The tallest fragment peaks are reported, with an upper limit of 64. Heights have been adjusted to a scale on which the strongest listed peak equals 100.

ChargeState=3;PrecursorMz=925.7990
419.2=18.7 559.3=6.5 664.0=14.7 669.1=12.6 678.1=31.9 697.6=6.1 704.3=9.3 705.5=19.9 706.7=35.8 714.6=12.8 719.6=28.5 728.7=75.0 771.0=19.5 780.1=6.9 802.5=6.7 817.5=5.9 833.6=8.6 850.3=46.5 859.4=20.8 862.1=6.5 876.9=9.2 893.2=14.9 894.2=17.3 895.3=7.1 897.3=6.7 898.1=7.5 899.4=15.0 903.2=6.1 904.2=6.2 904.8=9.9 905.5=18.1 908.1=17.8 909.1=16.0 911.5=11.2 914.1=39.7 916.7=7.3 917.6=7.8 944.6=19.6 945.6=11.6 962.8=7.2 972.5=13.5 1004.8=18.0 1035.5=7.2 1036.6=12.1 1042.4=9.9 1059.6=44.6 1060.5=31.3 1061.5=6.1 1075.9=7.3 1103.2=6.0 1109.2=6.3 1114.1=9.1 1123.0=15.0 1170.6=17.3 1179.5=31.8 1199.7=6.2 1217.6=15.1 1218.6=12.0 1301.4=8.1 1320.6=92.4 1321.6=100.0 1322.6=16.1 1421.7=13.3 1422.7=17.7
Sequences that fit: {"[TMT6plex]-ESIGSLQN[Deamidated]GTHTPSTAMETAIPFR": "90%"}
Molecular formula: C116[13C]4H192N31[15N]O41S; Theoretical neutral mass: 2774.3748 Da; Precursor error: +0.1 ppm; Bonds covered: 11 of 23; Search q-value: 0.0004; Source protein: Poly(A) RNA polymerase, mitochondrial (MTPAP, Q9NVV4); Protein positions: 122-145; Precursor neutral mass: 2774.375 Da
Labelled peaks:
mz,ion
419.2,y3
704.3,y6
1035.5,y9
1320.6,y12
1421.7,y13
780.1,y14²⁺
859.4,y16²⁺
1109.2,y21²⁺
559.3,b3
944.6,b7
1059.6,b8
1217.6,b10
678.1,b11²⁺
728.7,b12²⁺
1036.6,b18²⁺
1123.0,b20²⁺
1179.5,b21²⁺
1301.4,b23²⁺
771.0,y14-H2O²⁺
1042.4,b8-NH3
1199.7,b10-H2O
945.6,b7 iso1
1060.5,b8 iso1
1218.6,b10 iso1

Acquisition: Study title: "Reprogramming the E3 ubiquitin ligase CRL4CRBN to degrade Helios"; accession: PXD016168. The sample analysed here came from Homo sapiens. Recorded for this sample: run type: fraction series; strain: Jurkat; material: cells; health: T-cell acute lymphoblastic leukemia cell line; time: 4 hours; tmt channels: vehicle (DMSO) x3, ALV1 1 µM, ALV2 1 µM; fraction: 4. The proteins had been digested by trypsin. Tandem mass spectra were obtained on Orbitrap Fusion Lumos by means of CID fragmentation. Low-resolution MS/MS; allow 0.5 m/z on fragment masses.